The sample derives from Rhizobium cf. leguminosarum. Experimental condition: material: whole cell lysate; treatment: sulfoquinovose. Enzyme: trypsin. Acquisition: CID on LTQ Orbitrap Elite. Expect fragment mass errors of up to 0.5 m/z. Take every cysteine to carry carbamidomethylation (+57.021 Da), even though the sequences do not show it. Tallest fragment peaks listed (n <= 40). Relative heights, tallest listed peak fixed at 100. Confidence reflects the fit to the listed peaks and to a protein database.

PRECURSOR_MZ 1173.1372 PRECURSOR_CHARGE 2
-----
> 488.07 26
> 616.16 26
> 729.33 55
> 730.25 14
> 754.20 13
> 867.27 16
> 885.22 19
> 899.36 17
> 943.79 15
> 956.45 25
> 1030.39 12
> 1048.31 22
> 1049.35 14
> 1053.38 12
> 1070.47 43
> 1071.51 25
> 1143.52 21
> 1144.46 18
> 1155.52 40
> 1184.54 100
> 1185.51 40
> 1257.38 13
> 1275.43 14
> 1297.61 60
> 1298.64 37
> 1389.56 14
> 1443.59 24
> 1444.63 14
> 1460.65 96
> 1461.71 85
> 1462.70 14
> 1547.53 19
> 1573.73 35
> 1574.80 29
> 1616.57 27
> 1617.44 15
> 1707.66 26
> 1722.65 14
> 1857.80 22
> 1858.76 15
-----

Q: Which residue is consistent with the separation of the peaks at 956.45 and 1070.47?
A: The gap amounts to 114.02; the matching residue is asparagine (N) at residue mass 114.04.

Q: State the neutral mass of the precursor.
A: First m/z − 1.00728, then × 2: 2344.260 Da.

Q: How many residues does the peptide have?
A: Residue count: 21.

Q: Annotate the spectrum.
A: y4+ = 488.07; y5+ +Q = 616.16; y6+ +L = 729.33; y8+ +GI = 899.36; y9+ +G = 956.45; y10+ +N = 1070.47; y11+ +N = 1184.54; y12+ +L = 1297.61; y13+ +Y = 1460.65; y14+ +I = 1573.73; b8+ = 885.22; b9+ +Y = 1048.31; b11+ +LN = 1275.43; b12+ +N = 1389.56; b15+ +GGI = 1616.57; b17+ +LQ = 1857.80; y10-NH3+ = 1053.38; y13-NH3+ = 1443.59; b7-H2O+ = 754.20; b8-H2O+ = 867.27; b9-H2O+ = 1030.39; b10-H2O+ = 1143.52; b11-H2O+ = 1257.38; y6+ iso1 = 730.25; b9+ iso1 = 1049.35; y10+ iso1 = 1071.51; b10-H2O+ iso1 = 1144.46; y11+ iso1 = 1185.51; y12+ iso1 = 1298.64; y13-NH3+ iso1 = 1444.63; y13+ iso1 = 1461.71; y14+ iso1 = 1574.80; b15+ iso1 = 1617.44; b17+ iso1 = 1858.76

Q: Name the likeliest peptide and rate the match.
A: VDTLDEVIYLNNGGILQTVLR, 0.99